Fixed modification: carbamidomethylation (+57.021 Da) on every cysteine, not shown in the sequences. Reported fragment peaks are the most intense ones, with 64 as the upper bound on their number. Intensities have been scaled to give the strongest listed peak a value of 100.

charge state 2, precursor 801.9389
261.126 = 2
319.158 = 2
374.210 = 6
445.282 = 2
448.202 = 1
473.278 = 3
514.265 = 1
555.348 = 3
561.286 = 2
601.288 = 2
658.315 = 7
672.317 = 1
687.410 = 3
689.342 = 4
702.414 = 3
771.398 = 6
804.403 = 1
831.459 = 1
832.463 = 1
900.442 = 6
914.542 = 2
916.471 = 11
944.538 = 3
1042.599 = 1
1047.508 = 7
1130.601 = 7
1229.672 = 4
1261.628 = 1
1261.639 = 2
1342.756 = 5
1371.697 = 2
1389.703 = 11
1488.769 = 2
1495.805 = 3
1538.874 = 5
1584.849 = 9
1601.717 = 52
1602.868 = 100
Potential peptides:
  M(ox)LLVK(hib)NIQLEDGK (prob. 0.90)
Chemical formula: C70H123N17O23S
Calculated mass: 1601.8698 Da
Precursor error: -4.1 ppm
Matched intensity: 55%
Cleavages seen: 8 of 12
Species: Mus musculus
Residues the ladder does not order: M1-L2, N6-I7, D11-K13
Assigned peaks: 261.126: b2, 319.158: y3, 374.210: b3, 445.282: a4, 448.202: y4, 473.278: b4, 561.286: y5, 672.317: y6-NH3, 687.410: b5, 689.342: y6, 914.542: b7, 916.471: y8, 1042.599: b8, 1130.601: y9, 1229.672: y10, 1342.756: y11, 1602.868: p

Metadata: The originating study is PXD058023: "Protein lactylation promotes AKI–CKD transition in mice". Sampled organism(s): Mus musculus. Sample details: material: kidney. Proteins were subjected to digestion with trypsin. What were the spectra measured on? timsTOF Pro. Processing: isotope clusters collapsed and converted to charge 1; other peaks left as measured.